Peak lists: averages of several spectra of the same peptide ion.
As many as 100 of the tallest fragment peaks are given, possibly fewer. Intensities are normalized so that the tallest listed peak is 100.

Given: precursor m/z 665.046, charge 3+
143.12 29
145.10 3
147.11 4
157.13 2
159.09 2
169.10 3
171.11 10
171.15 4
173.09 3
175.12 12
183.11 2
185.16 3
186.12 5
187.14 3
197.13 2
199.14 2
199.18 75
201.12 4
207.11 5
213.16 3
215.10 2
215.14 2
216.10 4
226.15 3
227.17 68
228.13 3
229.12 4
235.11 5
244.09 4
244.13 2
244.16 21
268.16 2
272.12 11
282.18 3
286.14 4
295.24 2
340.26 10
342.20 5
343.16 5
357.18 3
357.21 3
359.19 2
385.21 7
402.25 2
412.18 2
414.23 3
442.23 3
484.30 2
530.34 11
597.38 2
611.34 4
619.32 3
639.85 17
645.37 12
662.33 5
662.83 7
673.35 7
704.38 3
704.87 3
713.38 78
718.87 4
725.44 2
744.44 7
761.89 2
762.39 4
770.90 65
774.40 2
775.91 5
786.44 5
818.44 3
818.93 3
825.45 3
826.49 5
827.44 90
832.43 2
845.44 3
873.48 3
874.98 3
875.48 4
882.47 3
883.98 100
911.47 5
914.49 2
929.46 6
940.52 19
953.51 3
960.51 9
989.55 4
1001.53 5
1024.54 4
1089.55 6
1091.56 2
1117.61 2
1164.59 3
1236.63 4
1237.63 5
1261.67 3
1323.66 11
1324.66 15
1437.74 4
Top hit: ILILDFGSQYTQLVARR, almost certain
Molecular formula: C91H149N25O25
Calculated monoisotopic mass: 1992.1156 Da
Intensity explained: 68%
From protein: GMP synthase [glutamine-hydrolyzing] (guaA, P04079)
Position in protein: 10-26
Protein's organism: Escherichia coli
Assigned peaks:
143.12 → int. VA-CO
171.11 → int. VA
175.12 → y1
185.16 → int. LV-CO
199.18 → a2
201.12 → int. LD-CO
213.16 → int. LV
216.10 → int. SQ
227.17 → b2
229.12 → int. LD
340.26 → b3
342.20 → int. ILD
484.30 → y4-NH3
597.38 → y5-NH3
611.34 → y10++
639.85 → y11++
704.38 → y12-H2O++
704.87 → y12-NH3++
713.38 → y12++
725.44 → y6-NH3
761.89 → y13-H2O++
762.39 → y13-NH3++
770.90 → y13++
818.44 → y14-H2O++
818.93 → y14-NH3++
826.49 → y7-NH3
827.44 → y14++
874.98 → y15-H2O++
875.48 → y15-H2O++ isotope
883.98 → y15++
940.52 → y16++
989.55 → y8-NH3
1117.61 → y9-NH3
1261.67 → y11-NH3

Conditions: In terms of species, the sample is from Escherichia coli. Fragmentation | HCD.